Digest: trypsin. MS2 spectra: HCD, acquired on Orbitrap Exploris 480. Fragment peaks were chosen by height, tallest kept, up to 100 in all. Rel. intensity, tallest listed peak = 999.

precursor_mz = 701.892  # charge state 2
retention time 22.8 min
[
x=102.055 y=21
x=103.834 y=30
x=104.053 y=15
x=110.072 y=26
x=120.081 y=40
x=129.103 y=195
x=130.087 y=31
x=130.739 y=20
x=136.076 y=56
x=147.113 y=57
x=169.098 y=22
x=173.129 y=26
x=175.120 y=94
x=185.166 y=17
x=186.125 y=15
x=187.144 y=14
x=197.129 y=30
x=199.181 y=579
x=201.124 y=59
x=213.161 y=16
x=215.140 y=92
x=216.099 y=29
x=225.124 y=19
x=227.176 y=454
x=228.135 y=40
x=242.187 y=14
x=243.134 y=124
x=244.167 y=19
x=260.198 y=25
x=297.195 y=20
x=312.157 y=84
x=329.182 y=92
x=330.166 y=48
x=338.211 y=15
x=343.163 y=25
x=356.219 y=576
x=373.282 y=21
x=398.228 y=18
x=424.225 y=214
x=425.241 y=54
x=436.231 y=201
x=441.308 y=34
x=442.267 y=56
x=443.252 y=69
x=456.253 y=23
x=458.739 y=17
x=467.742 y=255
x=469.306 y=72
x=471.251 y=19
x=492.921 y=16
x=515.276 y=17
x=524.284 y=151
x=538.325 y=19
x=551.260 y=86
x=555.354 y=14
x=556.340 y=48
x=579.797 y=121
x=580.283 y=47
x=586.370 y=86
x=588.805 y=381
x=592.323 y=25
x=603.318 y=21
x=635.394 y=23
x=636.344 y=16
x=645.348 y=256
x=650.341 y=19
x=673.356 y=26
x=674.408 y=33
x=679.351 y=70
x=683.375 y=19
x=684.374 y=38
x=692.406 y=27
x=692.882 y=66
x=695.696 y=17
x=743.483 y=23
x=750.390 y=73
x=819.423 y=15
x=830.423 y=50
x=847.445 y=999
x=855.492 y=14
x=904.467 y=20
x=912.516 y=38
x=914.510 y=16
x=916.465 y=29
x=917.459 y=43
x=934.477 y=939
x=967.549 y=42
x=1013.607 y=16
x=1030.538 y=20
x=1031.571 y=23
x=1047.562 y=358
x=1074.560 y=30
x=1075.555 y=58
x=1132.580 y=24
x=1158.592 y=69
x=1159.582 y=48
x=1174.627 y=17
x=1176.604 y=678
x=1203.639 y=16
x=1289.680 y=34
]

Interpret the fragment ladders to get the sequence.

Given a precursor m/z of 701.892 and a charge of 2+, the neutral mass equals 1401.769 Da.

The y series is read from the C-terminus and starts from water plus a proton (19.018):
y1 175.120: +156.102 = R
y3 436.231: +261.111 = a mass that would fit F + N
y4 551.260: +115.029 = D
y5 679.351: +128.091 = K
y6 750.390: +71.039 = A
y7 847.445: +97.055 = P
y8 934.477: +87.032 = S
y9 1047.562: +113.085 = L/I
y10 1176.604: +129.042 = E
y11 1289.680: +113.076 = L/I
What is left from the last y ion to MH+: 113.10 = L/I

The b ions, taken from the N-terminus, build up from a proton (1.007):
b2 227.176: +226.169 = perhaps L/I + L/I
b3 356.219: +129.043 = E
b4 469.306: +113.087 = L/I
b5 556.340: +87.034 = S
b? 967.549: +411.209 = a stretch of undetermined residues
Step from the last b ion to MH+ less water: 417.22 = a stretch of undetermined residues

Combined: LLELSPAKD<261.111>R. These steps give only the mass of each gap. Read L as L or I.

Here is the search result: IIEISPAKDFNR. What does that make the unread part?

The gap of 261.111 is FN, calculated 261.111.
Peptide mass: 1401.762 Da (calculated).

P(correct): 0.99
Fragment assignments:
* 175.120 = y1 +R
* 436.231 = y3 +FN
* 551.260 = y4 +D
* 679.351 = y5 +K
* 750.390 = y6 +A
* 847.445 = y7 +P
* 424.225 = y7²⁺
* 934.477 = y8 +S
* 467.742 = y8²⁺
* 1047.562 = y9 +I
* 524.284 = y9²⁺
* 1176.604 = y10 +E
* 588.805 = y10²⁺
* 1289.680 = y11 +I
* 645.348 = y11²⁺
* 227.176 = b2 +II
* 356.219 = b3 +E
* 469.306 = b4 +I
* 556.340 = b5 +S
* 967.549 = b9
* 830.423 = y7-NH3
* 916.465 = y8-H2O
* 917.459 = y8-NH3
* 458.739 = y8-H2O²⁺
* 1030.538 = y9-NH3
* 515.276 = y9-H2O²⁺
* 1158.592 = y10-H2O
* 1159.582 = y10-NH3
* 579.797 = y10-H2O²⁺
* 636.344 = y11-H2O²⁺
* 338.211 = b3-H2O
* 538.325 = b5-H2O
* 199.181 = a2
* 441.308 = a4
* 692.882 = prec-H2O²⁺
* 169.098 = internal PA
* 173.129 = internal IS-CO
* 201.124 = internal IS
* 215.140 = internal IE-CO
* 225.124 = internal IE-H2O
* 243.134 = internal IE
* 297.195 = internal PAK
* 312.157 = internal EIS-H2O
* 330.166 = internal EIS
* 443.252 = internal IEIS
* 102.055 = imm. E
* 120.081 = imm. F